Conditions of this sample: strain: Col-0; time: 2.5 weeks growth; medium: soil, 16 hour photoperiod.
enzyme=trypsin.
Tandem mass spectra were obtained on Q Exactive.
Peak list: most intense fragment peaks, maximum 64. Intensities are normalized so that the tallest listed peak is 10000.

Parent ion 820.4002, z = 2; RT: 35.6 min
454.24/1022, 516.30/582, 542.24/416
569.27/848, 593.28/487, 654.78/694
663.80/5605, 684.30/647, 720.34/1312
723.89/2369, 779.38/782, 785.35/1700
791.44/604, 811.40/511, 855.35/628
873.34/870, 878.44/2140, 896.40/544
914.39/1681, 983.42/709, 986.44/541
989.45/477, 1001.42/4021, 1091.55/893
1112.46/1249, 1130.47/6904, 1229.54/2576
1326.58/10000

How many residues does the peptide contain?
The peptide is 15 residues long.

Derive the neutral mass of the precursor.
Multiplying (m/z − 1.00728) by 2 gives a neutral mass of 1638.786 Da.

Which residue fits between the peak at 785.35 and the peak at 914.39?
Here the gap is 129.04, a match for glutamate (E) with its residue mass of 129.04.

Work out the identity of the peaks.
y4 (454.24) | y5 (569.27) | y6 (684.30) | y7 (785.35) | y8 (914.39) | y9 (1001.42) | y10 (1130.47) | y11 (1229.54) | y12 (1326.58) | y12 2+ (663.80) | y13 2+ (720.34) | y9-H2O (983.42) | y10-H2O (1112.46) | y12-H2O 2+ (654.78) | precursor-H2O 2+ (811.40) | internal PVESE (542.24)

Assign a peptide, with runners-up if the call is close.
{"SLLPVESETDDLQGH": 0.99}